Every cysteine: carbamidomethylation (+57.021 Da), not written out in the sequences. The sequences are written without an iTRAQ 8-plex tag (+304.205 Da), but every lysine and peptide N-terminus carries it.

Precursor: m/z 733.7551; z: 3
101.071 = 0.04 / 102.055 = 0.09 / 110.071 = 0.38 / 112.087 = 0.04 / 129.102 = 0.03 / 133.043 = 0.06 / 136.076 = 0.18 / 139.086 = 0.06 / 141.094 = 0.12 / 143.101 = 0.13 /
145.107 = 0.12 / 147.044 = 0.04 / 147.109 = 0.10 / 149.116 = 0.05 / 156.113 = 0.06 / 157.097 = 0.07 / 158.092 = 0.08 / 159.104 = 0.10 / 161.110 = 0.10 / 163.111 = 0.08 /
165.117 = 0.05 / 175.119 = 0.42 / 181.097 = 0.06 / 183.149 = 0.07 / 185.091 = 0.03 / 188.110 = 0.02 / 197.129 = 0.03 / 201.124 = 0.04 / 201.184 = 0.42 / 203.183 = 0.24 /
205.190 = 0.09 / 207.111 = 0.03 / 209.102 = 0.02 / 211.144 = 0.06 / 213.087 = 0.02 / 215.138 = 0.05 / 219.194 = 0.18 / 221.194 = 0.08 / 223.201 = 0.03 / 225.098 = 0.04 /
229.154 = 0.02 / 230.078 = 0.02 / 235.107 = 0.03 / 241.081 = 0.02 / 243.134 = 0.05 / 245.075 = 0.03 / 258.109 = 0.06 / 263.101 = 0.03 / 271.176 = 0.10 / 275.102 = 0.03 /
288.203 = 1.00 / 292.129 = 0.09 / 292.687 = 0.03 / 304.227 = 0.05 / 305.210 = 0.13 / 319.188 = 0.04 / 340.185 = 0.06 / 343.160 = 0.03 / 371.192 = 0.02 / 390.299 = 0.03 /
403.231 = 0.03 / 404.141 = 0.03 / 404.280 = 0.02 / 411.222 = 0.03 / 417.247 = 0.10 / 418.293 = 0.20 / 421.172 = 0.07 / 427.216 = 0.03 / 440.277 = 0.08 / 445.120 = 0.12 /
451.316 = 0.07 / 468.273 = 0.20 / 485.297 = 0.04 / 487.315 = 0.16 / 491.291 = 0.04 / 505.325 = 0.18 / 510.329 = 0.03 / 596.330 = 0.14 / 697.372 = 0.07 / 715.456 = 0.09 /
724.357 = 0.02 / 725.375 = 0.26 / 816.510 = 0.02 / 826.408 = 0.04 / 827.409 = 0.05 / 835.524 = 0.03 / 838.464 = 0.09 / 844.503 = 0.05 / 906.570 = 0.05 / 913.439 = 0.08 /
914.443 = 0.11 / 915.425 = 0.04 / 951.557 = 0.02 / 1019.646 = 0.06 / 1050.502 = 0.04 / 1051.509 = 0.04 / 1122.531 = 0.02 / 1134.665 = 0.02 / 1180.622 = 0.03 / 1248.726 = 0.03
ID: YQELINDIAKDIR (0.99)
Modified residues: only the fixed ones | Chemical formula: C84[13C]14H163N25[15N]2O29 | Error: -3.9 ppm
Explained peaks: immonium Q at 101.071, immonium E at 102.055, immonium R-17 at 112.087, immonium Y at 136.076, y1-17 at 158.092, y1 at 175.119, y2-17 at 271.176, y2 at 288.203, intact tag at 305.210, int(IND) at 343.160, int(QEL) at 371.192, y3 at 403.231, a1 at 440.277, b1 at 468.273, y6(2+) at 510.329, b2 at 596.330, a3 at 697.372, b3 at 725.375, y4 at 835.524, b4 at 838.464, y5 at 906.570, b5 at 951.557, y6 at 1019.646, y7 at 1134.665, b7 at 1180.622, y8 at 1248.726
Another precursor seems to contribute: LSPLEACAHSFFDELR (3+), giving y3 at 417.247, b2 at 505.325, b4 at 715.456, y6 at 826.408, b5 at 844.503, y7 at 913.439, y8 at 1050.502

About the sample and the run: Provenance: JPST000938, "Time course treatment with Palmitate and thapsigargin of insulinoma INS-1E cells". Species of origin: Rattus rattus. Sample conditions: material: INS-1E insulinoma cells; strain: INS-1E. The sample was digested using trypsin. Fragment spectra were generated by HCD and measured on LTQ Orbitrap Velos.